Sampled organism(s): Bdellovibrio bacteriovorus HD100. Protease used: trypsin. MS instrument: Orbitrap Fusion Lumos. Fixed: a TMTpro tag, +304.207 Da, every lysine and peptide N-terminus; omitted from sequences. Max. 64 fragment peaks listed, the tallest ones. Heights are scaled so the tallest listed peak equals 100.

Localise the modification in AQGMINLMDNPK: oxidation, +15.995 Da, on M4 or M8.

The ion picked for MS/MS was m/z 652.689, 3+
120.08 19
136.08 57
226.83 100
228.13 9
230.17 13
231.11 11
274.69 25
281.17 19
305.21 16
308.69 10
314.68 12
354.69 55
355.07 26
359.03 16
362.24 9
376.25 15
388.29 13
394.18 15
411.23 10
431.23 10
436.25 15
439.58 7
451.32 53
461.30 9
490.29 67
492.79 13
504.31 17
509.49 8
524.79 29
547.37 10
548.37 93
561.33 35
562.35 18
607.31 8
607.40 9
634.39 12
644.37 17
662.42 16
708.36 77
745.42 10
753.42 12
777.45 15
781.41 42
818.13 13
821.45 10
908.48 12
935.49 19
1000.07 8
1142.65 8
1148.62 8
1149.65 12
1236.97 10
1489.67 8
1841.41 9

With the modification at M4, the peptide reads AQGM(ox)INLMDNPK. Take b4 at 708.36, y5 at 908.48 and b6 at 935.49: this evidence fits M4 and not M8.

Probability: 99%
Annotation:
- y2, 548.37
- b4, 708.36
- y1, 451.32
- b3, 561.33
- y2²⁺, 274.69
- b6, 935.49
- b2, 504.31
- b4-CH4SO, 644.37
- y3, 662.42
- whole tag, 305.21
- y4, 777.45
- b1, 376.25
- y5, 908.48
- b5, 821.45